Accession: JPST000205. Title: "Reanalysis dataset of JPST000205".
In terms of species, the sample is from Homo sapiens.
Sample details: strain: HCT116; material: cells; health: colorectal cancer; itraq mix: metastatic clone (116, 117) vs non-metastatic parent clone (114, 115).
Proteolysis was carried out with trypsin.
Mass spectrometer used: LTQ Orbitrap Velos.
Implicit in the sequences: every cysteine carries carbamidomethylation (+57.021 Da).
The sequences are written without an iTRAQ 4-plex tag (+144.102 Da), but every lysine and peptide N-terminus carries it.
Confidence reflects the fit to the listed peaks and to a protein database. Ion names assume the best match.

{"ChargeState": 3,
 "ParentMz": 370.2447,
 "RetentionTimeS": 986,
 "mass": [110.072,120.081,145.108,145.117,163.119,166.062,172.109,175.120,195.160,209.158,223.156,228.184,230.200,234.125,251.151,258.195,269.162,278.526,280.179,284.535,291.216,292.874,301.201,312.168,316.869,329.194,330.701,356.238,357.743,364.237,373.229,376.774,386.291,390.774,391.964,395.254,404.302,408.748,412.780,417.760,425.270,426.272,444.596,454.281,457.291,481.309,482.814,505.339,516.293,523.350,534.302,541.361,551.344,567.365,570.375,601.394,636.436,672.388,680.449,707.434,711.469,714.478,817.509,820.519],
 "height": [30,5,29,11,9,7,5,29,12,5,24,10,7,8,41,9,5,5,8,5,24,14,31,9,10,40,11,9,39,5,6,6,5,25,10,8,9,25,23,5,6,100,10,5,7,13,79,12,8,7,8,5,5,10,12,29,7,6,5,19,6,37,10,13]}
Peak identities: 175.120 -> y1 +R, 329.194 -> y3 +PG, 601.394 -> y4 +K, 301.201 -> y4^2+, 714.478 -> y5 +L, 357.743 -> y5^2+, 426.272 -> y6^2+ +H, 258.195 -> b1 +L, 395.254 -> b2 +H, 390.774 -> b4^2+ +LK, 312.168 -> y3-17, 417.760 -> y6-17^2+, 230.200 -> a1, 223.156 -> internal HL-28, 251.151 -> internal HL, 386.291 -> internal LK, 523.350 -> internal HLK, 110.072 -> imm(H)
Leading candidate: LHLKPGR
Match confidence: 0.98
Mods: only the fixed ones | Molecular formula: C45[13C]6H89N15[15N]2O10 | Calculated monoisotopic mass: 1107.7120 Da | Error: +0.2 ppm | Explained intensity: 47% | Species: Bos taurus | Order taken from the database: P5-G6